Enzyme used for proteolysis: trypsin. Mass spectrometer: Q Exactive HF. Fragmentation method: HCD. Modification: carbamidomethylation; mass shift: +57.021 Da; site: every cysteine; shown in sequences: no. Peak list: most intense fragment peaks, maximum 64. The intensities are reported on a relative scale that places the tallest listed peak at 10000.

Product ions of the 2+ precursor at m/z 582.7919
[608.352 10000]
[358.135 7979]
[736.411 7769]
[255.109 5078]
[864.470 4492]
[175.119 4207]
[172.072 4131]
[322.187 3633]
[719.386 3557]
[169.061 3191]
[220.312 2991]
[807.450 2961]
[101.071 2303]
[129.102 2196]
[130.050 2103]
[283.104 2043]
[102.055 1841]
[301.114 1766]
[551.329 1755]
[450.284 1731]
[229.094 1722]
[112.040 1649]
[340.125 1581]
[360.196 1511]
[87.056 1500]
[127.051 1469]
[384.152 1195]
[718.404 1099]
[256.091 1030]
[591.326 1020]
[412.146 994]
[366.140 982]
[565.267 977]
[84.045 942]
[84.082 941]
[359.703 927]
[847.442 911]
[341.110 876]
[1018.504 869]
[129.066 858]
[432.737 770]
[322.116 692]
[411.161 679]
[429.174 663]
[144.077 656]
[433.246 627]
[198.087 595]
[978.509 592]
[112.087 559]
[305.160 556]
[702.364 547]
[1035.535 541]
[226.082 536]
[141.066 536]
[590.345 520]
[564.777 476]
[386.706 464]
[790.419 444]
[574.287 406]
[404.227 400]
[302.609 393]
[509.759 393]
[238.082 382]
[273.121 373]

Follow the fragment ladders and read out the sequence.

A neutral mass of 1163.569 Da follows from the precursor at m/z 582.7919 with charge 2+.

y ladder as read from the C-terminus, with water plus a proton (19.018) as the base:
y1 175.119: +156.101 = R
y2 322.187: +147.068 = F
y3 450.284: +128.097 = K
y4 551.329: +101.045 = T
y5 608.352: +57.023 = G
y6 736.411: +128.059 = Q
y7 807.450: +71.039 = A
y8 864.470: +57.020 = G
y9 978.509: +114.039 = N
y10 1035.535: +57.026 = G
Interval from the last y ion to the full peptide (MH+): 129.04 = a gap consistent with E

b fragments, read from the N-terminus, starting with one proton (1.007):
b1 130.050: +129.043 = a gap consistent with E
b3 301.114: +171.064 = a gap that could be G + N
b4 358.135: +57.021 = G
b5 429.174: +71.039 = A

That gives [gap 129.043]GNGAQGTKFR; these steps do not settle the rest.

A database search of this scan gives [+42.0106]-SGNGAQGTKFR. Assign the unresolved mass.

Gap 129.043 -> [+42.0106]-S (129.043)
Total: 1163.568 Da calculated, 1163.569 Da from the precursor.

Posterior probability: 99%
Explained peaks:
84.05	imm Q-NH3
84.08	imm K-NH3
87.06	imm N
101.07	imm Q
102.06	a(1)
112.09	imm R-NH3
129.07	int(GA)
130.05	b(1)
144.08	int(GN-CO)
169.06	b(2)-H2O
172.07	int(GN)
175.12	y(1)
229.09	int(GNG)
273.12	a(3)
283.10	b(3)-H2O
301.11	b(3)
305.16	y(2)-NH3
322.19	y(2)
340.13	b(4)-H2O
341.11	b(4)-NH3
358.14	b(4)
359.70	y(6)-H2O²⁺
360.20	y(6)-NH3²⁺
404.23	y(7)²⁺
411.16	b(5)-H2O
412.15	b(5)-NH3
429.17	b(5)
432.74	y(8)²⁺
450.28	y(3)
509.76	y(10)-NH3²⁺
551.33	y(4)
590.35	y(5)-H2O
591.33	y(5)-NH3
608.35	y(5)
718.40	y(6)-H2O
719.39	y(6)-NH3
736.41	y(6)
790.42	y(7)-NH3
807.45	y(7)
847.44	y(8)-NH3
864.47	y(8)
978.51	y(9)
1018.50	y(10)-NH3
1035.54	y(10)